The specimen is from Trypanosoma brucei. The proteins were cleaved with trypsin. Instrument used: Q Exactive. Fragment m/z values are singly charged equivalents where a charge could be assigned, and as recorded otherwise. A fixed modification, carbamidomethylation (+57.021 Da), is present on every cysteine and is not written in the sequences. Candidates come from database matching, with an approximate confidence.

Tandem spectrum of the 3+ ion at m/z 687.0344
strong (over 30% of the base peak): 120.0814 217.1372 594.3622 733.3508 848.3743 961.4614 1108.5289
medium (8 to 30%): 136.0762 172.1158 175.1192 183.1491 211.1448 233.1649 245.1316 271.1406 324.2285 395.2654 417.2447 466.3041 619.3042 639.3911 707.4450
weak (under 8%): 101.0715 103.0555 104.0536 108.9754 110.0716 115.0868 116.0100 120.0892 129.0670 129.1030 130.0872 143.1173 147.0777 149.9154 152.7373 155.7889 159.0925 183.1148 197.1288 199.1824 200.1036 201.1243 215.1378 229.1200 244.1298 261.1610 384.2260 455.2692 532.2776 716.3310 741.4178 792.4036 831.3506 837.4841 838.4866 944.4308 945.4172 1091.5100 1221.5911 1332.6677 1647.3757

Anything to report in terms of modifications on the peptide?
Negative.

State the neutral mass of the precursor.
Result 2058.081 Da; calc: (m/z − 1.00728) × 3.

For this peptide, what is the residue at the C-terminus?
Arginine (R)

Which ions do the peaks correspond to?
Imm-Q: 101.0715
Imm-M: 104.0536
Imm-F: 120.0814
y1: 175.1192
internal LP-CO: 183.1491
internal AQ: 200.1036
internal LD-CO: 201.1243
internal LP: 211.1448
a2: 217.1372
internal LD: 229.1200
internal IF-CO: 233.1649
b2: 245.1316
internal IF: 261.1610
internal AAQ: 271.1406
internal LPL: 324.2285
internal IAAQ: 384.2260
internal PLIA: 395.2654
y3: 417.2447
b4: 455.2692
internal PLIAA: 466.3041
y4: 532.2776
internal PLIAAQ: 594.3622
y5: 619.3042
b6: 639.3911
y6: 733.3508
y7-NH3: 831.3506
b8: 838.4866
y7: 848.3743
y8-NH3: 944.4308
y8: 961.4614
y9-NH3: 1091.5100
y9: 1108.5289

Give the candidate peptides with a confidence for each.
MLPLIAAQIFLDNSDLER
Reliability: 99%

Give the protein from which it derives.
Signal recognition particle subunit SRP72 (Tb10.61.0850, Q387W1), residues 415 to 432.

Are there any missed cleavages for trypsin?
None were missed.

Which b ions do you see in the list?
b2, b4, b6 and b8.

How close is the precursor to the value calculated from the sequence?
The computed m/z is 687.0346; the error is therefore -0.3 ppm.